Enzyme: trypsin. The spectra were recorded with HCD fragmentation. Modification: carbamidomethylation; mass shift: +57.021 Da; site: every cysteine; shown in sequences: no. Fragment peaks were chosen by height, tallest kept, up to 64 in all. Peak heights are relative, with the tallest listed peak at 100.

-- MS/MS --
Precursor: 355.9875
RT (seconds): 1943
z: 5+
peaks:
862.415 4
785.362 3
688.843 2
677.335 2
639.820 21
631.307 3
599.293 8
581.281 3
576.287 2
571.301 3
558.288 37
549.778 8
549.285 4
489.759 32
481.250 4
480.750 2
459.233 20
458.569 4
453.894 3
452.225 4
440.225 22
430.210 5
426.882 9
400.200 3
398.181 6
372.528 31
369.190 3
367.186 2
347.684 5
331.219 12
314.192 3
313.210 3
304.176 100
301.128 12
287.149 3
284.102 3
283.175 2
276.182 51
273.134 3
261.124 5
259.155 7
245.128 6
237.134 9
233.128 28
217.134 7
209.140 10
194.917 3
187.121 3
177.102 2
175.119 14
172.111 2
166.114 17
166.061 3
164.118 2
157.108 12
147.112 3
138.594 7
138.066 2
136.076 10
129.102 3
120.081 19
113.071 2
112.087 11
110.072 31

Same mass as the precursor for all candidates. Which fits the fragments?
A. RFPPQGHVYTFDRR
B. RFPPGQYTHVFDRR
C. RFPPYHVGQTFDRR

C; RFPPYHVGQTFDRR. Ion types: b and y; matched: 8 for A, 7 for B and 12 for C.

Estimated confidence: 99%
Peak identities: imm H (110.072) | imm R-NH3 (112.087) | imm F (120.081) | imm Y (136.076) | y1-H2O (157.108) | y2 2+ (166.114) | y1 (175.119) | HV-CO internal (209.140) | FP-CO internal (217.134) | PY-CO internal (233.128) | HV internal (237.134) | FP internal (245.128) | PY internal (261.124) | YH-CO internal (273.134) | a2 (276.182) | b2-NH3 (287.149) | YH internal (301.128) | b2 (304.176) | y2-H2O (313.210) | y2-NH3 (314.192) | y2 (331.219) | y5 2+ (347.684) | y9 3+ (372.528) | PYH internal (398.181) | YHV internal (400.200) | y10 3+ (426.882) | y7 2+ (440.225) | y11 3+ (459.233) | y8-H2O 2+ (480.750) | y8 2+ (489.759) | y9-H2O 2+ (549.285) | y9-NH3 2+ (549.778) | y9 2+ (558.288) | y4-NH3 (576.287) | y10-NH3 2+ (631.307) | y10 2+ (639.820) | y5-NH3 (677.335) | y7-NH3 (862.415)